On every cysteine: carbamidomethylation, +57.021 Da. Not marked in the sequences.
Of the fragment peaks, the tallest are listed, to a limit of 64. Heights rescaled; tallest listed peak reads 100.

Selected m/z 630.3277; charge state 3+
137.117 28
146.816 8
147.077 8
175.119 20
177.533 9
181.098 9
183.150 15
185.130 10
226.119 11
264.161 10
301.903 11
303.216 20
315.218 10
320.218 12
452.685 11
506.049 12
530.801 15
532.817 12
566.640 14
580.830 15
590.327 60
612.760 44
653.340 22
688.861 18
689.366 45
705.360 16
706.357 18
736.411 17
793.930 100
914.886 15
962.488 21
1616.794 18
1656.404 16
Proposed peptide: SSQPLASKQEKDGTEKR
Chance of being right: 0.99
Modifications: none; Precursor error: -2.0 ppm; Source protein: High mobility group protein HMG-I/HMG-Y (HMGA1, P17096); Residues: 8-24; Protein's organism: Homo sapiens; Observed mass: 1887.961 Da; Order taken from the database: S1-Q3, P4-L5, S7-Q9, E10-K11, G13-E15
Peak annotations:
137.117 28 n/a
146.816 8 n/a
147.077 8 a2
175.119 20 y1
177.533 9 n/a
181.098 9 n/a
183.150 15 n/a
185.130 10 internal LA
226.119 11 internal QP
264.161 10 n/a
301.903 11 n/a
303.216 20 y2
315.218 10 n/a
320.218 12 n/a
452.685 11 n/a
506.049 12 n/a
530.801 15 n/a
532.817 12 n/a
566.640 14 n/a
580.830 15 n/a
590.327 60 y5
612.760 44 n/a
653.340 22 y11^2+
688.861 18 y12^2+
689.366 45 n/a
705.360 16 y6
706.357 18 n/a
736.411 17 y13-18^2+
793.930 100 y14^2+
914.886 15 n/a
962.488 21 y8
1616.794 18 n/a
1656.404 16 n/a

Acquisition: Biological source: Homo sapiens. Recorded for this sample: material: cultured colon cancer cells; method: Q Exactive LC-MS/MS. Protein cleavage by trypsin. The peptide ions were fragmented by HCD.